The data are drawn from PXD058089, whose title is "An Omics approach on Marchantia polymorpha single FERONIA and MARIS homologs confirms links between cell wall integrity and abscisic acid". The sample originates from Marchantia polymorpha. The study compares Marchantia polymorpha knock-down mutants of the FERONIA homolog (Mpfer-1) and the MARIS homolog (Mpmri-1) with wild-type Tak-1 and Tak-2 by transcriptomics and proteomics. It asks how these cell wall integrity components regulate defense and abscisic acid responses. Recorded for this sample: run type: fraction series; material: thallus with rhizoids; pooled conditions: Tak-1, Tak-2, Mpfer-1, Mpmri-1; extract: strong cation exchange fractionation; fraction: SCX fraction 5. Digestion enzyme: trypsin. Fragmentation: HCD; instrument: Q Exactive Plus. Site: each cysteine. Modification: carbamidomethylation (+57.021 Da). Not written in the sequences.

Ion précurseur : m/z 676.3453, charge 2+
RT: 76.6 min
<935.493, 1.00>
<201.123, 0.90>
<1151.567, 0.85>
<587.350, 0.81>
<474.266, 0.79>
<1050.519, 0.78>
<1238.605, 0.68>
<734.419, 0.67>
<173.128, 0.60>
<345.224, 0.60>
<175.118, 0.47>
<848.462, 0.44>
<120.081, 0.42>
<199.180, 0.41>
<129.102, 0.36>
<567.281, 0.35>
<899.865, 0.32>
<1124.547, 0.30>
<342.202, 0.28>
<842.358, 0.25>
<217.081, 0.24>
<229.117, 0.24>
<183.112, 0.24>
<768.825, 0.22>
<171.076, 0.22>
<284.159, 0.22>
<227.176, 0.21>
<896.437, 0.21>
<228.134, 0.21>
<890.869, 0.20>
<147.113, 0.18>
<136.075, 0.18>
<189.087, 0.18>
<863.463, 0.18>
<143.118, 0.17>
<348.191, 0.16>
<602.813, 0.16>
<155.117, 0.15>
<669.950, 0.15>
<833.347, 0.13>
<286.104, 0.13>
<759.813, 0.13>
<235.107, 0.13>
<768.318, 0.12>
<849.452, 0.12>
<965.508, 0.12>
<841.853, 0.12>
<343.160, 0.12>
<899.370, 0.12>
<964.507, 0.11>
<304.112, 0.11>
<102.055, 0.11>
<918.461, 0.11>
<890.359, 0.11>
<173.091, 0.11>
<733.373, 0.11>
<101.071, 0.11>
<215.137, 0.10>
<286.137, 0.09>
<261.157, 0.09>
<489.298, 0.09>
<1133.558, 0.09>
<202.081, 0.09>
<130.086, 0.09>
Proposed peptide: LSTDSNFIEGLR
Confidence in the match: 99%
Modified residues: none; Formula: C58H94N16O21; Precursor error: -1.4 ppm; Cleavages seen: 10 of 11; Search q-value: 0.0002; Precursor neutral mass: 1350.676 Da; Order taken from the database: G10-L11
Interpreted peaks:
imm(E)	102.055
imm(F)	120.081
int(ST-H2O)	171.076
a2	173.128
y1	175.118
b2-H2O	183.112
int(ST)	189.087
b2	201.123
int(SN)	202.081
int(TD)	217.081
b3-H2O	284.159
int(STD-H2O)	286.104
int(STD)	304.112
y3	345.224
y4	474.266
y10-H2O 2+	567.281
y5	587.350
y6	734.419
y7	848.462
y8-NH3	918.461
y8	935.493
y9	1050.519
y10-H2O	1133.558
y10	1151.567
y11	1238.605
Apparently also in the isolation window: ILDIYEDQLTK (2+, m/z 675.86): y1 147.113, b2 227.176, b3 342.202, y6 733.373, y7 896.437, y9 1124.547